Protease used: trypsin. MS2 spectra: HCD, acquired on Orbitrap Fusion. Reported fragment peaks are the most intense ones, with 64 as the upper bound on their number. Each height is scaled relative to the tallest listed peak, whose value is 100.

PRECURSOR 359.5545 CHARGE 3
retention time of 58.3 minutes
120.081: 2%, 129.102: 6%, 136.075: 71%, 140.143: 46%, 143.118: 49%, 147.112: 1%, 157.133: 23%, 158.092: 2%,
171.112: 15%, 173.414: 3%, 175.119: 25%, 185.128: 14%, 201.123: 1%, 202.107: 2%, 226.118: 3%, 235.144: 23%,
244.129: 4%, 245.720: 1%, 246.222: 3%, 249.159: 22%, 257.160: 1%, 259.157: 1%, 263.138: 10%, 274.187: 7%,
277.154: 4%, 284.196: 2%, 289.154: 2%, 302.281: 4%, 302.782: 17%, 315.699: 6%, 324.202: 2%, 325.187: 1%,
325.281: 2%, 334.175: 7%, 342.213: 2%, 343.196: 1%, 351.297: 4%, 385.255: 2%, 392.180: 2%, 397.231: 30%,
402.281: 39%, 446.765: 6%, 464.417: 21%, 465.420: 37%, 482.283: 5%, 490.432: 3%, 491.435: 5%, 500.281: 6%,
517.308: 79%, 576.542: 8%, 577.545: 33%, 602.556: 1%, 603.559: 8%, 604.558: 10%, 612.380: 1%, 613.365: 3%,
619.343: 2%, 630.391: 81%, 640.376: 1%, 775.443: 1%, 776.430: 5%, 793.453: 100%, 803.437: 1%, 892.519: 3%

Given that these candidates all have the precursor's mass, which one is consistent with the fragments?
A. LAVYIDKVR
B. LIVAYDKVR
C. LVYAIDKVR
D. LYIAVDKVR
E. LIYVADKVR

A: LAVYIDKVR.

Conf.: 99%
Fragment ions: 793.453 y(6) | 630.391 y(5) | 517.308 y(4) | 136.075 imm Y | 143.118 int. AV-CO | 402.281 y(3) | 397.231 y(6)^2 | 175.119 y(1) | 235.144 int. VY-CO | 157.133 a(2) | 249.159 int. YI-CO | 171.112 int. AV | 185.128 b(2) | 263.138 int. VY | 274.187 y(2) | 334.175 int. AVY | 446.765 y(7)^2 | 315.699 y(5)^2 | 500.281 y(4)-NH3 | 482.283 y(8)^2 | 776.430 y(6)-NH3 | 244.129 int. DK | 277.154 int. YI | 613.365 y(5)-NH3 | 892.519 y(7) | 392.180 int. YID | 385.255 y(3)-NH3 | 284.196 b(3) | 158.092 y(1)-NH3 | 775.443 y(6)-H2O | 343.196 int. DKV | 612.380 y(5)-H2O | 259.157 y(4)^2 | 257.160 y(2)-NH3